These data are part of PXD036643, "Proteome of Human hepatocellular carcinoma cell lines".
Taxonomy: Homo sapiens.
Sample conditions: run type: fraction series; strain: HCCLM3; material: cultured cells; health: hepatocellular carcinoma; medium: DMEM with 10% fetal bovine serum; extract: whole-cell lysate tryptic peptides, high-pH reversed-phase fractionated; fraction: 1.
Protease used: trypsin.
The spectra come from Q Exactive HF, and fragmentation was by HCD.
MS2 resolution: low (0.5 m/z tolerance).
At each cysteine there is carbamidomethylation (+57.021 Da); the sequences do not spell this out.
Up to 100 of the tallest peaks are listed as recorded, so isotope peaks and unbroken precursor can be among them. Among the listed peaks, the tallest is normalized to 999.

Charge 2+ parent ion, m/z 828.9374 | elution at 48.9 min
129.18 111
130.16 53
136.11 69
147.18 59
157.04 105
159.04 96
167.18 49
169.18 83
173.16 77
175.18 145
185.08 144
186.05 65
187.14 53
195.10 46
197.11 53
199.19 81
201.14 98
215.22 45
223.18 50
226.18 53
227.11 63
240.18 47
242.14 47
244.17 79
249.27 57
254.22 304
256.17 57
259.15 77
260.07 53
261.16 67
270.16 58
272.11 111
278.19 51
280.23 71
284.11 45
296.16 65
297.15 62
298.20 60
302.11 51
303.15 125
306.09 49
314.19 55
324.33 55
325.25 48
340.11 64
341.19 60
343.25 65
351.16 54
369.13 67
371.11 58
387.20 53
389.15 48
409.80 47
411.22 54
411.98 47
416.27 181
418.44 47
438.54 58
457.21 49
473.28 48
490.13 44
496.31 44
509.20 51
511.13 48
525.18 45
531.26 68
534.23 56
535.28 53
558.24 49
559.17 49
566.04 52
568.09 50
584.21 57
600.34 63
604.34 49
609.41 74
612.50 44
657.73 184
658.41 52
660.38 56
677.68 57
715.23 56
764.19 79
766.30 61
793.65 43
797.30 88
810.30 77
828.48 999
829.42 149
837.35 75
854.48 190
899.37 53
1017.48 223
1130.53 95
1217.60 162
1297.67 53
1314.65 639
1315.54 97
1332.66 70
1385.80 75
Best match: ASIAPSIYGHEDIKR
Assignment confidence: secure, 99%
Other contenders: none close
Modifications: none | Elemental formula: C73H117N21O23 | Monoisotopic mass: 1655.8631 Da | Bonds covered: 14 of 14 | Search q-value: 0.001 | From protein: DNA replication licensing factor MCM2 (MCM2, P49736) | Position in protein: 479-493 | Protein's organism: Homo sapiens | Neutral mass: 1655.860 Da
Peaks accounted for:
y1	175.18
y2	303.15
y3	416.27
y4	531.26
y5	660.38
y6	797.30
y7	854.48
y8	1017.48
y9	1130.53
y10	1217.60
y10++	609.41
y11	1314.65
y12	1385.80
y14++	793.65
b2	159.04
b3	272.11
b4	343.25
y1-H2O	157.04
y7-NH3	837.35
y11-NH3	1297.67
b3-H2O	254.22
a3	244.17
imm. Y	136.11
y11 M+1	1315.54